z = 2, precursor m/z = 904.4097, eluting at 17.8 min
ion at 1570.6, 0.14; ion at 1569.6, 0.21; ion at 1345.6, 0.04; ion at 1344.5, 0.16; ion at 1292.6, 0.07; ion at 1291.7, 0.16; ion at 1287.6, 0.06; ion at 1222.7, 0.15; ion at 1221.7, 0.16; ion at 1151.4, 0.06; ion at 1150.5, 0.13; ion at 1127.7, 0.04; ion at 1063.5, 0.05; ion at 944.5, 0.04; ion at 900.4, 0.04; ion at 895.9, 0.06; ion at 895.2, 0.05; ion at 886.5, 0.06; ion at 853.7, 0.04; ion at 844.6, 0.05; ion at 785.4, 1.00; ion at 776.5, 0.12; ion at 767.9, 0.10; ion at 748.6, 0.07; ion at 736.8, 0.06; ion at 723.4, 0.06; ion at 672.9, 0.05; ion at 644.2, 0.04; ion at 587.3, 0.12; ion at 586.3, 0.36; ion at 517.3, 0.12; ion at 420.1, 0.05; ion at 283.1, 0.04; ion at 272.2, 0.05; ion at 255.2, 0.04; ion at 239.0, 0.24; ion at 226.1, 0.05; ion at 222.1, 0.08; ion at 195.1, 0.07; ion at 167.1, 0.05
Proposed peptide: THPQGHSYNSYTYPR
Confidence: firm
Error: -1.4 ppm; Cleavages seen: 9 of 14; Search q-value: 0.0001; Neutral mass: 1806.805 Da; Residues the ladder does not order: N9-Y13, P14-R15
Matched peaks: b2-NH3 222.1 | b2 239.0 | y2-NH3 255.2 | y2 272.2 | y10++ 644.2 | y11++ 672.9 | y12++ 736.8 | y13-H2O++ 776.5 | y13++ 785.4 | y14++ 853.7 | y7 900.4 | y8 1063.5 | y9 1150.5 | y9 13C 1151.4 | y10 1287.6 | y11 1344.5 | y13 1569.6 | y13 13C 1570.6

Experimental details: Protease for the digest: trypsin. The fragmentation method was HCD, and the measurements were made on Orbitrap Fusion. MS2 resolution: low (0.5 m/z tolerance).